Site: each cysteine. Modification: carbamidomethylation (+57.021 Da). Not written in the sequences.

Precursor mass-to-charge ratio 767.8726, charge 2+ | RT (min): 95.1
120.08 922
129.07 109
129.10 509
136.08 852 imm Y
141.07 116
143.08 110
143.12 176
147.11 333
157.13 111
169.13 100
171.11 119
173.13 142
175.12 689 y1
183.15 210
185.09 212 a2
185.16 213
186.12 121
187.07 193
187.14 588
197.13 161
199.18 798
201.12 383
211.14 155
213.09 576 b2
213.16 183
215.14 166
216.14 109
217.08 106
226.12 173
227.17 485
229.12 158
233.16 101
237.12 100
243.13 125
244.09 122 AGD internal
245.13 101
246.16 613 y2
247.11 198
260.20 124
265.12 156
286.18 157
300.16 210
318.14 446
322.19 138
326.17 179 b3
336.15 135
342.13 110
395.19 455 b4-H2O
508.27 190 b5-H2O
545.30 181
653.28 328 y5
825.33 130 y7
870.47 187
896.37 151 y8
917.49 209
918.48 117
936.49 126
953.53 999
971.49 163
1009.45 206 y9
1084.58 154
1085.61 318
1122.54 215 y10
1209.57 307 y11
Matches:
  DPISIIAGDYEDAR (99%)
Modified residues: none; Elemental formula: C66H103N17O25; Calculated monoisotopic mass: 1533.7311 Da; Error: -0.3 ppm; Measured neutral mass: 1533.731 Da; Stretches of unproven order: D1-P2, G8-D9, Y10-D12

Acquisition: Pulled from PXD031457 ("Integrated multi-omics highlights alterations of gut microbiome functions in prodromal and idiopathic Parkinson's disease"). Fecal proteins reduced (DTT), alkylated (iodoacetamide), SP3 bead clean-up, trypsin digestion, two peptide elution fractions; nanoLC on Acclaim PepMap C18 coupled via TriVersa NanoMate to Q Exactive HF, full MS 350-1550 m/z at 120,000 resolution, label-free. The sample: organism: human gut metagenome; material: feces. Proteins were digested with trypsin. Spectra were acquired on Q Exactive HF.